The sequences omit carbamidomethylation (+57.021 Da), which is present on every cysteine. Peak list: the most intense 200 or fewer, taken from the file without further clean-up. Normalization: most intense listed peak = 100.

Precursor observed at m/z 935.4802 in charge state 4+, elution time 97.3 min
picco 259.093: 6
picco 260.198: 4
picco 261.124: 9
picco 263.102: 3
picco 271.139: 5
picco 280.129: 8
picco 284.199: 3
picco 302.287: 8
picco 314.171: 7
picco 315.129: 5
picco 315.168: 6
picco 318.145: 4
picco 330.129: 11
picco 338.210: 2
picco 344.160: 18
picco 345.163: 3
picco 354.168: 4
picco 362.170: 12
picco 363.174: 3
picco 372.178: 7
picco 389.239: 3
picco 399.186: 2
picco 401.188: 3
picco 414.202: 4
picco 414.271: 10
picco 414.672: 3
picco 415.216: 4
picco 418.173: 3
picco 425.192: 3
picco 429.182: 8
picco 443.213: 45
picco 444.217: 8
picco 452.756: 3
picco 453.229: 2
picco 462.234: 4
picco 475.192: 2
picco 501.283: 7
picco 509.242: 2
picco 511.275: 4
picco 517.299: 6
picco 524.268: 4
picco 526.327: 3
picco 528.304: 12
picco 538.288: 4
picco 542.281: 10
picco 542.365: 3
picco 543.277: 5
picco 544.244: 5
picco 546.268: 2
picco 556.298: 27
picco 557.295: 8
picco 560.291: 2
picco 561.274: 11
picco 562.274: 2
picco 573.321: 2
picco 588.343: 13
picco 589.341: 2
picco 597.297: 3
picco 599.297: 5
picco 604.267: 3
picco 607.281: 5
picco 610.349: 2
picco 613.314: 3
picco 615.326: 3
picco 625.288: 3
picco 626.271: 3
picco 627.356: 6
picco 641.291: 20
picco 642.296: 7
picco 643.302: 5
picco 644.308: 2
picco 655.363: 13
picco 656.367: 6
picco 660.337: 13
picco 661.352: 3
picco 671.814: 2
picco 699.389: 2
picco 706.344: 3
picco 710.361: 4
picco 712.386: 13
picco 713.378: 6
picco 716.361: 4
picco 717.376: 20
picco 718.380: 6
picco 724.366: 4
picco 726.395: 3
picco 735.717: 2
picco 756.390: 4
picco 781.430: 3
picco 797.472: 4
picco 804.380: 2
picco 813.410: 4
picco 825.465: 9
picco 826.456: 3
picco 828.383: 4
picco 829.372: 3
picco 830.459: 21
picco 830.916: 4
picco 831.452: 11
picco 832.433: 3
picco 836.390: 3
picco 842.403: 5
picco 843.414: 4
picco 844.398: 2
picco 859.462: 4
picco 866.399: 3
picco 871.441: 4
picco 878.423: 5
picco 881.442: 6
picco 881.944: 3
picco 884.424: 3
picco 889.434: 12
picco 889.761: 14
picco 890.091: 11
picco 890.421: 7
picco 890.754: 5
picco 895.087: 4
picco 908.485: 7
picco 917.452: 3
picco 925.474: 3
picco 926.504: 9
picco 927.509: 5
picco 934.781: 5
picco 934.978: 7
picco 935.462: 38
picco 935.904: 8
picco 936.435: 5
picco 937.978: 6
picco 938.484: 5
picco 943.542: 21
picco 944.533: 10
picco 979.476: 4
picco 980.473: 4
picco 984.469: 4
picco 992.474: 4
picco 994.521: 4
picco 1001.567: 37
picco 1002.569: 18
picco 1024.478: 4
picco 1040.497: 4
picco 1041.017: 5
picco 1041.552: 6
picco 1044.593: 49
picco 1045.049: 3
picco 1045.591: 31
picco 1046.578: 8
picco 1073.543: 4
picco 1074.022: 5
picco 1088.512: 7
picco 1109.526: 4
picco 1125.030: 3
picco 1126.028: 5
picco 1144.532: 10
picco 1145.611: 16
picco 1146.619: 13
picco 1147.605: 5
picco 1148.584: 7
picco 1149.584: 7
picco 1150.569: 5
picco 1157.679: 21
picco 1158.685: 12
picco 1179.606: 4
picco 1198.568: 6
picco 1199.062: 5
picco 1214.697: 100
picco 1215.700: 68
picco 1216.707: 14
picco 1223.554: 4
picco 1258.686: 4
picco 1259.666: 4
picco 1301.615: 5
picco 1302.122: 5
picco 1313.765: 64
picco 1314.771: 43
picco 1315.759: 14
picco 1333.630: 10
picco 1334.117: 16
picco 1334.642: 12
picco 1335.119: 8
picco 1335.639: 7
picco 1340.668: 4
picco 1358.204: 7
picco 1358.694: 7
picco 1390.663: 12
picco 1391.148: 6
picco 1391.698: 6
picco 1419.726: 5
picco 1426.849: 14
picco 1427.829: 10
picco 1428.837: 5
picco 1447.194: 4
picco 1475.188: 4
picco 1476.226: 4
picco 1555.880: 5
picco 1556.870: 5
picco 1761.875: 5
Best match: TVNFYVNGEPTLTDVTLITSEADLPDDLYKPGLK (prob. 90%)
Modifications: none; Precursor mass error: -0.3 ppm; Matched intensity: 8%; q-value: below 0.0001
Annotation:
260.198	y2
414.271	y4
542.365	y5
1145.611	y10
1258.686	y11
830.916	y15^2
1761.875	y16
881.442	y16^2
937.978	y17^2
994.521	y18^2
1045.049	y19^2
1358.204	y25^2
315.168	b3
462.234	b4
625.288	b5
724.366	b6
1024.478	b9
607.281	b5-18
706.344	b6-18
597.297	a5
881.944	y16^2+i
938.484	y17^2+i
1146.619	y10+i
1358.694	y25^2+i
Looks chimeric with: LAEEIVGLTLLEAQELK, charge 2, m/z 935.03; its peaks: b3 314.171, y3 389.239, b4 443.213, b6 655.363, b7 712.386, y6 717.376, b8 825.465, y7 830.459, y8 943.542, y11 1214.697, y12 1313.765, y13 1426.849, y14 1555.880

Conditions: Sample: Ectocarpus siliculosus. Conditions of this sample: strain: Ec32; material: histones from isolated nuclei; extract: acid-extracted histones, SDS-PAGE gel band, protease digest. The protease used was trypsin. Data were collected with HCD fragmentation on Q Exactive HF-X.